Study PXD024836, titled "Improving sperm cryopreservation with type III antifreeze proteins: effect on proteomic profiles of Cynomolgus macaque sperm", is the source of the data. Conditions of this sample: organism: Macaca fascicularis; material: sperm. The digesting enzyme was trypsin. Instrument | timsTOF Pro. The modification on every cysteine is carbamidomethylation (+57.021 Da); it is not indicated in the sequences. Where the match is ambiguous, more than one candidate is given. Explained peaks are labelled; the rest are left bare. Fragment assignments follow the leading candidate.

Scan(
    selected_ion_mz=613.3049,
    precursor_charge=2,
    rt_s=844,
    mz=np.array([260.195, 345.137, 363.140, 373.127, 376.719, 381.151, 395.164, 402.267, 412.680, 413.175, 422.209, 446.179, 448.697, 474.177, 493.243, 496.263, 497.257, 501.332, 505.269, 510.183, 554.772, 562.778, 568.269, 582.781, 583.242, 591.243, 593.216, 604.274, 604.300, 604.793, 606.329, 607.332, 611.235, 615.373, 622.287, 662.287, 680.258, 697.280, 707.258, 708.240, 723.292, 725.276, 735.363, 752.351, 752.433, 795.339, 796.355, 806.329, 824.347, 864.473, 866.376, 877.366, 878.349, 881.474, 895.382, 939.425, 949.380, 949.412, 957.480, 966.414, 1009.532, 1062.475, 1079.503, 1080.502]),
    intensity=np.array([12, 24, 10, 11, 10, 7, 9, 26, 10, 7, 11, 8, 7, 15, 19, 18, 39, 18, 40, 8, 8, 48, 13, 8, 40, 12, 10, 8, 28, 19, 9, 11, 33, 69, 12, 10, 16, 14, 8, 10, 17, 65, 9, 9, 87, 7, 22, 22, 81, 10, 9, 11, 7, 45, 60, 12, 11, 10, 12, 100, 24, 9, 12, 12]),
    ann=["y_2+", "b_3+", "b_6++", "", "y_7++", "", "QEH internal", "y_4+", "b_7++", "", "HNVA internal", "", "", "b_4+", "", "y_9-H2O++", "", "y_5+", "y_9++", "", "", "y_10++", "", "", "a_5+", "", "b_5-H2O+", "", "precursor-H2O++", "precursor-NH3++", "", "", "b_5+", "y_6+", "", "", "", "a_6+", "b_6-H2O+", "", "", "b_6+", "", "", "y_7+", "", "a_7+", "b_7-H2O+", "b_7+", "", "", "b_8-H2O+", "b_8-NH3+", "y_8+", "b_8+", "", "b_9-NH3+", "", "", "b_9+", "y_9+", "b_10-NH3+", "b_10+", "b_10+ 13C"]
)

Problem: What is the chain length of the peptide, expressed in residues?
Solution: 11 amino acid residues.

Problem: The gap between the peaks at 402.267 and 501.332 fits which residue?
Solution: Observed difference: 99.065. Matching residue: valine (V). Residue mass: 99.068.

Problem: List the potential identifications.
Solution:
* TDQEHNVAALK - confident, 99%

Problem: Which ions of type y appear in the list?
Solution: y2, y4, y5, y6, y7, y8, y9 and y10.